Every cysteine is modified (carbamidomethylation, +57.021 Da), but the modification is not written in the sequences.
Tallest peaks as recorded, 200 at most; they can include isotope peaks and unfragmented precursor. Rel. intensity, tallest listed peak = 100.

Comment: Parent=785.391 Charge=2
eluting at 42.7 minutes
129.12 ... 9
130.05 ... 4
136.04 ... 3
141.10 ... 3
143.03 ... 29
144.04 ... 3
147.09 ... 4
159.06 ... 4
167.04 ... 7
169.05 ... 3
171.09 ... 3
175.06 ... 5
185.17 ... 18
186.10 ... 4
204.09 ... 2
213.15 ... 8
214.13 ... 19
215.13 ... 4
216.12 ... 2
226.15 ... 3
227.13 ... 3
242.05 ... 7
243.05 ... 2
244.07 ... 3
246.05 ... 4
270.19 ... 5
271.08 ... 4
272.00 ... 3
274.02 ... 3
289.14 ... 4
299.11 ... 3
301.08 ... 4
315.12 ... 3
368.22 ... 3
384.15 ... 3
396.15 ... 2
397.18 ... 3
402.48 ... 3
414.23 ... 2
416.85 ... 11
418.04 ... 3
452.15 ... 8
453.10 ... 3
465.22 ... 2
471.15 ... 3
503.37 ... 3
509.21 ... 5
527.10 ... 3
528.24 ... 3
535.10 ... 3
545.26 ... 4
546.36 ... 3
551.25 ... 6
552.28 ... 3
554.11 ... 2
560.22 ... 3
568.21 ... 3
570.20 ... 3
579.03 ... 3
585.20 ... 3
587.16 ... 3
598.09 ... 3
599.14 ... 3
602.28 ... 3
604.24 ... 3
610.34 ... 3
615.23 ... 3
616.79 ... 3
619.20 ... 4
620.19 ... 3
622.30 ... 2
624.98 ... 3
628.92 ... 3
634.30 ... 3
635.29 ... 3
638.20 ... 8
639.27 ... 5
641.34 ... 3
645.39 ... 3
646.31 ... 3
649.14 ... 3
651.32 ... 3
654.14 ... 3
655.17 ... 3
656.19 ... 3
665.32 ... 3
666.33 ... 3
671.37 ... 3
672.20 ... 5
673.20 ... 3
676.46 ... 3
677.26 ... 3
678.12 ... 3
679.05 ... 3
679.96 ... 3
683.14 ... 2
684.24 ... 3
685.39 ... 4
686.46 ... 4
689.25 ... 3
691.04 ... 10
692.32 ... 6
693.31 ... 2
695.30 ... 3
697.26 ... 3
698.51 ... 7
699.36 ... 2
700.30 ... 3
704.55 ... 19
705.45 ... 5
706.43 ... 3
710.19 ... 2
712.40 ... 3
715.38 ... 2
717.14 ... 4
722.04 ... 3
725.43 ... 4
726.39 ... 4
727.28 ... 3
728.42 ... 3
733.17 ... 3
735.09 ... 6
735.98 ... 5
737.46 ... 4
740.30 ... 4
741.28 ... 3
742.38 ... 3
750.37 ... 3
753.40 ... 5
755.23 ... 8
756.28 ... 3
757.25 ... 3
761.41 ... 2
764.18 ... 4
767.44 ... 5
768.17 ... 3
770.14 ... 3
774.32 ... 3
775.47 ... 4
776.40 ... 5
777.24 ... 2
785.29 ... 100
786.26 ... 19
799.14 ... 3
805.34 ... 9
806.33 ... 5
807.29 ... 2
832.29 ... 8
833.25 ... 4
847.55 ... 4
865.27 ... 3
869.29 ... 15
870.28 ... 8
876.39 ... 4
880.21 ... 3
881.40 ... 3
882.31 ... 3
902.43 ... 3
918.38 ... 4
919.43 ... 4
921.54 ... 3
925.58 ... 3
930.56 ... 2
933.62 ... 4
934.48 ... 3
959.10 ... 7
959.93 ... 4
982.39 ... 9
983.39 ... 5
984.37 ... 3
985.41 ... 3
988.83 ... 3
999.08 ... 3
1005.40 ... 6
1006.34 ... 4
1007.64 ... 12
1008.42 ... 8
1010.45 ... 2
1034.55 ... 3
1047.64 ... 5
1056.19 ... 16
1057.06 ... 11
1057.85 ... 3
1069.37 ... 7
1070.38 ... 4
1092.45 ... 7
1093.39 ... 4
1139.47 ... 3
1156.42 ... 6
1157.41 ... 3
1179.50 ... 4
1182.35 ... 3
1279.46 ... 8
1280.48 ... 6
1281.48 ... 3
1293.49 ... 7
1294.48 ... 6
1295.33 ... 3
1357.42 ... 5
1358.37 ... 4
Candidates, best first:
1. VLGGSSSINGM[Oxidation]VYNR - 0.99
Molecular formula: C65H108N20O23S; Calculated mass: 1568.7617 Da; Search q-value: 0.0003; From protein: Glucose-methanol-choline oxidoreductase N-terminal domain-containing protein (A0A913X959); Protein positions: 120-134; Protein's organism: Exaiptasia diaphana
Peak identities: immonium Y (136.04) | y1 (175.06) | a2 (185.17) | b2 (213.15) | b3 (270.19) | y2 (289.14) | a4 (299.11) | b5-H2O (396.15) | b5 (414.23) | y3 (452.15) | y3+i (453.10) | y4 (551.25) | b7-H2O (570.20) | y6 (755.23) | y6+i (756.28) | prec-H2O^2 (776.40) | y7 (869.29) | y7+i (870.28) | y8 (982.39) | y8+i (983.39) | y9 (1069.37) | y9+i (1070.38) | y10 (1156.42) | y10+i (1157.41)

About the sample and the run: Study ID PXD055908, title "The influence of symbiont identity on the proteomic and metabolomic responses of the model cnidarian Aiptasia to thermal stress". The sample was sourced from Exaiptasia diaphana. Sample details: material: host tissue fraction (symbionts removed). Enzyme: trypsin. Mass spectrometer: Orbitrap Fusion Lumos. Fragmentation method: HCD. MS2 resolution: low (0.5 m/z tolerance).